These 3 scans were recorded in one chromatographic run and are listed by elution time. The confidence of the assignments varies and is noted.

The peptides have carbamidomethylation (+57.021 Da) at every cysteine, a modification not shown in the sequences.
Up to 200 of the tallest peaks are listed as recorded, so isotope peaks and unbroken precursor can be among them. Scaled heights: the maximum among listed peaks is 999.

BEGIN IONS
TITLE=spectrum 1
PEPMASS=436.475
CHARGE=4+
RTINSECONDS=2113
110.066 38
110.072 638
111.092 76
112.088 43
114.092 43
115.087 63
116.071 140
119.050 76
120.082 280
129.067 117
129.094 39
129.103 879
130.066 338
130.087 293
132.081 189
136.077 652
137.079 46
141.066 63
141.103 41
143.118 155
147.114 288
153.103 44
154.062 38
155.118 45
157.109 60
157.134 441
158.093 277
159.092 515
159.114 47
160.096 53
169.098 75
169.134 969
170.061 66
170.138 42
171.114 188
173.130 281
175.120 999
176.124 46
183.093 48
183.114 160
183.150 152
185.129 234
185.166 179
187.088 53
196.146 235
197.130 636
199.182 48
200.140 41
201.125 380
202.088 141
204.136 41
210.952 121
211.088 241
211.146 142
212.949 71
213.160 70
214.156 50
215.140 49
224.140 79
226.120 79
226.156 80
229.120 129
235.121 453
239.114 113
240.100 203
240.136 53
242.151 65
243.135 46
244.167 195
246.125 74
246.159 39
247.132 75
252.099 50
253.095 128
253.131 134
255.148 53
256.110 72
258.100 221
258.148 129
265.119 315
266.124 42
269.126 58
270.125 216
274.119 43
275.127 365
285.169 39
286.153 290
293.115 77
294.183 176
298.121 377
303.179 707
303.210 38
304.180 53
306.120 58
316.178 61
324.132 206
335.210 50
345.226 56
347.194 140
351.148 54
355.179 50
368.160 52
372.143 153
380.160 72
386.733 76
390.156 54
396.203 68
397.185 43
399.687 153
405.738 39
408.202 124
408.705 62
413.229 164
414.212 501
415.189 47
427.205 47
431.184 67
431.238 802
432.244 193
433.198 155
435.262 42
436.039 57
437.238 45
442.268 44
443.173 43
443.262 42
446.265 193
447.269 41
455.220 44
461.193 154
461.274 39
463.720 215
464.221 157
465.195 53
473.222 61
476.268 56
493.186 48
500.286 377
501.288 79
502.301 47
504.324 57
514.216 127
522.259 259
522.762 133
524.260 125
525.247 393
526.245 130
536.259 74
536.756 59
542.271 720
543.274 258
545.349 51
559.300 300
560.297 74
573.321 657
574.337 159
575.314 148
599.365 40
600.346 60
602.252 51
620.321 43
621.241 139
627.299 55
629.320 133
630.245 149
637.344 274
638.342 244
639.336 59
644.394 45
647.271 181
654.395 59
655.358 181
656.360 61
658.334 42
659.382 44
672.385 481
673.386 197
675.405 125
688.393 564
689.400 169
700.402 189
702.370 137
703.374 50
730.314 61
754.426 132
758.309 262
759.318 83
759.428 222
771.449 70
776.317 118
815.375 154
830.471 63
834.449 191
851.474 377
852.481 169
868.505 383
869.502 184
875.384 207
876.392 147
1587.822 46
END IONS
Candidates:
1) (+42.01)-VSWADHHPVLQQQR 0.99
Modifications: acetylation on the N-terminus
Chemical formula: C77H115N25O22
Peaks accounted for: immonium H (110.07) | immonium R-NH3 (112.09) | a1 (114.09) | y1-H2O (157.11) | y1-NH3 (158.09) | immonium W (159.09) | immonium W M+1 (160.10) | y1 (175.12) | y1 M+1 (176.12) | a2 (201.13) | b2 (229.12) | y2-H2O (285.17) | y2-NH3 (286.15) | y2 (303.18) | y2 M+1 (304.18) | int ADH (324.13) | int DHH (390.16) | b3-H2O (397.19) | y3-H2O (413.23) | y3-NH3 (414.21) | y3 (431.24) | y3 M+1 (432.24) | int ADHH (461.19) | b9++ (536.26) | y4-NH3 (542.27) | y4-NH3 M+1 (543.27) | y4 (559.30) | y10-H2O++ (620.32) | y5-NH3 (655.36) | y5-NH3 M+1 (656.36) | y5 (672.39) | y5 M+1 (673.39) | y6-NH3 (754.43) | y6 (771.45) | y7-NH3 (851.47) | y7-NH3 M+1 (852.48) | y7 (868.51) | y7 M+1 (869.50) | b7 (875.38) | b7 M+1 (876.39)

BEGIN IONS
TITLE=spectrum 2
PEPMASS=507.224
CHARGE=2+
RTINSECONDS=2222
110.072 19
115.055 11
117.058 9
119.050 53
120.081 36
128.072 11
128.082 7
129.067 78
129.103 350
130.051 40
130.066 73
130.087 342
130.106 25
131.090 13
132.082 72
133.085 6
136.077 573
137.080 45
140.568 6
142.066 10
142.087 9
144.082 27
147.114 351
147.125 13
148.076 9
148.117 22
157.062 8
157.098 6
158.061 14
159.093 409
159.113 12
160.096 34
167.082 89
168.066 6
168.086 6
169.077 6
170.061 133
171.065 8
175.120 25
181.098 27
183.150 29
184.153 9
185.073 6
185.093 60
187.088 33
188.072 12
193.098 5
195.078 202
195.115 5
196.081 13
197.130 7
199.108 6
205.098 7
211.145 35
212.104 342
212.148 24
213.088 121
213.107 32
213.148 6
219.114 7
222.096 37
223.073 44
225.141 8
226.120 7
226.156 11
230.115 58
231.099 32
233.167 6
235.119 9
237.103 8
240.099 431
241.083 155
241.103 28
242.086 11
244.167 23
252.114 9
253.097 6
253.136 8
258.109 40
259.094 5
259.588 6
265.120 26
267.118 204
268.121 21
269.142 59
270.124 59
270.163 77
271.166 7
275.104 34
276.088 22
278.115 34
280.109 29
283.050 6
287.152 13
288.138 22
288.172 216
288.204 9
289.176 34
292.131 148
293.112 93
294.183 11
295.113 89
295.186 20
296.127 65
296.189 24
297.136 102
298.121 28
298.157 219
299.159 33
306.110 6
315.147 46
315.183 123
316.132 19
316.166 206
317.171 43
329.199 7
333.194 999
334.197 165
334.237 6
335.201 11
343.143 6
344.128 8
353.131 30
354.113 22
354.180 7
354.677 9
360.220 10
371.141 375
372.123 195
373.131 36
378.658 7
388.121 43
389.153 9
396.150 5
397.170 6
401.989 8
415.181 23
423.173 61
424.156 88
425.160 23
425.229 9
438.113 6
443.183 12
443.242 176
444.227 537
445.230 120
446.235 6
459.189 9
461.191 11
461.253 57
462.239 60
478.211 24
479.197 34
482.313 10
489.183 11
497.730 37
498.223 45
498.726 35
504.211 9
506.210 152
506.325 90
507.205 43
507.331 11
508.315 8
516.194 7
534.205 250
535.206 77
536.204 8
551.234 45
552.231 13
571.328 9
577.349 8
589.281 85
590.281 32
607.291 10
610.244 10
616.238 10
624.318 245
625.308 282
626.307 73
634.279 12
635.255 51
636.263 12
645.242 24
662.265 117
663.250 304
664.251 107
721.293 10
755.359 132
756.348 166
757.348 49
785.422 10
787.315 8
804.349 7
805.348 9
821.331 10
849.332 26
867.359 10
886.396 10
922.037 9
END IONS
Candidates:
1) QEMYQWK with an M+1 precursor 0.70
2) QEMYQ(+0.98)WK 0.15
3) Q(+0.98)EMYQWK 0.05
Peaks accounted for for the leading candidate: y1-H2O (129.10) | y1-NH3 (130.09) | y1-NH3 M+1 (131.09) | immonium Y (136.08) | immonium Y M+1 (137.08) | y1 (147.11) | y1 M+1 (148.12) | immonium W (159.09) | immonium W M+1 (160.10) | a2 (230.12) | b2-H2O (240.10) | b2-NH3 (241.08) | b2-H2O M+1 (241.10) | b2-NH3 M+1 (242.09) | b2 (258.11) | int MY-CO (267.12) | int MY-CO M+1 (268.12) | int QW-CO (287.15) | int YQ (292.13) | int MY (295.11) | int QW (315.15) | y2-H2O (315.18) | y2-NH3 (316.17) | y2-NH3 M+1 (317.17) | y2 (333.19) | y2 M+1 (334.20) | y2 M+2 (335.20) | b3-H2O (371.14) | b3-NH3 (372.12) | b3 (389.15) | int MYQ (423.17) | int EMY (424.16) | int EMY M+1 (425.16) | y3-H2O (443.24) | y3-NH3 (444.23) | y3-NH3 M+1 (445.23) | y3-NH3 M+2 (446.24) | y3 (461.25) | int YQW (478.21) | prec-H2O++ (497.73) | prec-NH3++ (498.22) | prec-NH3++ M+1 (498.73) | b4-H2O (534.21) | b4-H2O M+1 (535.21) | y4-NH3 (607.29) | y4 (624.32) | b5-H2O (662.27) | b5-NH3 (663.25) | b5-NH3 M+1 (664.25) | y5 (755.36) | b6-NH3 (849.33)

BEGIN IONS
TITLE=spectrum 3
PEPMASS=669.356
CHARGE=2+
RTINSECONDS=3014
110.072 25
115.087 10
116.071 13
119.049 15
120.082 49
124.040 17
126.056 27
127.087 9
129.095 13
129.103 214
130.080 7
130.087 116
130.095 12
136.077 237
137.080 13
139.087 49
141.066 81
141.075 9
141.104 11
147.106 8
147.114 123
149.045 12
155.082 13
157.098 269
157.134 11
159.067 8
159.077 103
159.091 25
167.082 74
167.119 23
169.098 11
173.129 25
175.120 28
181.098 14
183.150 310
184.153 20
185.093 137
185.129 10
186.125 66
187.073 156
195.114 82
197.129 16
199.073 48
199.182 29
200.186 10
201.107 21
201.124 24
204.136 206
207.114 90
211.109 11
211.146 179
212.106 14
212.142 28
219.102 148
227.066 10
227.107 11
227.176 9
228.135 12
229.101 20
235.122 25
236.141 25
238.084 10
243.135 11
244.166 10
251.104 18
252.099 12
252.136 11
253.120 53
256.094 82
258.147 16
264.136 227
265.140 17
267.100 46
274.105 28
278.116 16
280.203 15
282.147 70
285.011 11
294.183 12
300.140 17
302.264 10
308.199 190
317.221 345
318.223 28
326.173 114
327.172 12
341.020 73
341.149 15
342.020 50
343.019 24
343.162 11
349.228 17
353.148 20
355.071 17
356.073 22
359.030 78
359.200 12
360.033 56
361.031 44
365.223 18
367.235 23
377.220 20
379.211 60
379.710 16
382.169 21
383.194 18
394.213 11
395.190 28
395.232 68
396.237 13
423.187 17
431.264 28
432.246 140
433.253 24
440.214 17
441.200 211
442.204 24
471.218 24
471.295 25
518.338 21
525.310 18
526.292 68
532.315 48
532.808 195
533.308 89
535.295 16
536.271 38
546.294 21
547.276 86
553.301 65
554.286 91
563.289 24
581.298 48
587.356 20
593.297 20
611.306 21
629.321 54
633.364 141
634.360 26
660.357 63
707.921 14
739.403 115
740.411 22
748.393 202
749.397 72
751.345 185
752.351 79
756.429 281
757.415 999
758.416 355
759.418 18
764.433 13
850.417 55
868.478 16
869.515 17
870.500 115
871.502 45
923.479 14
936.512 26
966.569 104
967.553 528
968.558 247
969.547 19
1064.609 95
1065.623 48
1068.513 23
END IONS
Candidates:
1) GESPPLPLDN(+0.98)LGK 0.99
Modifications: deamidation on N10
Chemical formula: C59H96N14O21
Peaks accounted for: y1-H2O (129.10) | y1-NH3 (130.09) | y1 (147.11) | int SP-CO (157.10) | a2 (159.08) | int SP-H2O (167.08) | int PP-CO (167.12) | int PL-CO (183.15) | int PL-CO M+1 (184.15) | int SP (185.09) | y2-H2O (186.13) | b2 (187.07) | int PP (195.11) | y2 (204.14) | int PL (211.15) | b3-H2O (256.09) | int SPP-H2O (264.14) | int SPP-H2O M+1 (265.14) | b3 (274.11) | int SPP (282.15) | int PPL (308.20) | y3 (317.22) | y3 M+1 (318.22) | int PLD (326.17) | b4-H2O (353.15) | y7++ (379.21) | y7++ M+1 (379.71) | int SPPL (395.23) | int SPPL M+1 (396.24) | y4 (432.25) | y4 M+1 (433.25) | int PLDN(+0.98) (441.20) | int PLDN(+0.98) M+1 (442.20) | int PPLPL (518.34) | y10++ (532.81) | y10++ M+1 (533.31) | y5 (547.28) | a6 (553.30) | int PLDN(+0.98)L (554.29) | b6-H2O (563.29) | b6 (581.30) | int PLDN(+0.98)LG (611.31) | int PPLPLD (633.36) | y6 (660.36) | y7-H2O (739.40) | y7-H2O M+1 (740.41) | y7 (757.42) | y7 M+1 (758.42) | y7 M+2 (759.42) | y8 (870.50) | y8 M+1 (871.50) | y9 (967.55) | y9 M+1 (968.56) | y10 (1064.61)

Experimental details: The sample under study is from Homo sapiens. Proteolysis: trypsin. Fragmented by HCD.